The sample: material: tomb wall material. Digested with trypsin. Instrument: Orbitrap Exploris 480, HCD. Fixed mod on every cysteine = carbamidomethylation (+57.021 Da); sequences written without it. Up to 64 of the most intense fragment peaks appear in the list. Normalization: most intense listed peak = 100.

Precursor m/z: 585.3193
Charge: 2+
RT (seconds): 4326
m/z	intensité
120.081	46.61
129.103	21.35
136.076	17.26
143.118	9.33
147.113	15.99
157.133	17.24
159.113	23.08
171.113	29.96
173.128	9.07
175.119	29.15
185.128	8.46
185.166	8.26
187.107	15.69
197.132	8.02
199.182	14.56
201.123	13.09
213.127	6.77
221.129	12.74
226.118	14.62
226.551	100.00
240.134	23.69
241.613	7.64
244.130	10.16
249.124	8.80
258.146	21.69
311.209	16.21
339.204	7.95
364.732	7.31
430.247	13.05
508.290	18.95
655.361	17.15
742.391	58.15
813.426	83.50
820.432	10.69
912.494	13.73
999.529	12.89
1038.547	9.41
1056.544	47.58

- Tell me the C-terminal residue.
  Residue: arginine (R).

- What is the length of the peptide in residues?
  It has 11 residues.

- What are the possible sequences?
  IGSVASFFVSR
ID confidence: 0.99

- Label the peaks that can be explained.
  120.081 immonium F, 143.118 a2+, 159.113 SV-CO internal, 171.113 b2+, 175.119 y1+, 187.107 SV internal, 226.118 GSV-H2O internal, 240.134 b3-H2O+, 244.130 GSV internal, 258.146 b3+, 339.204 b4-H2O+, 508.290 y4+, 655.361 y5+, 742.391 y6+, 813.426 y7+, 912.494 y8+, 999.529 y9+, 1038.547 y10-H2O+, 1056.544 y10+

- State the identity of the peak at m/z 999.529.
  The ion y9+ accounts for m/z 999.529: the last 9 residues (SVASFFVSR), charge 1+.

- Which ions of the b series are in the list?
  b2 and b3.

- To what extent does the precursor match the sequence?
  Calculation gives m/z 585.3193, hence an error of 0.0 ppm.

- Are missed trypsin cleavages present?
  No missed cleavages.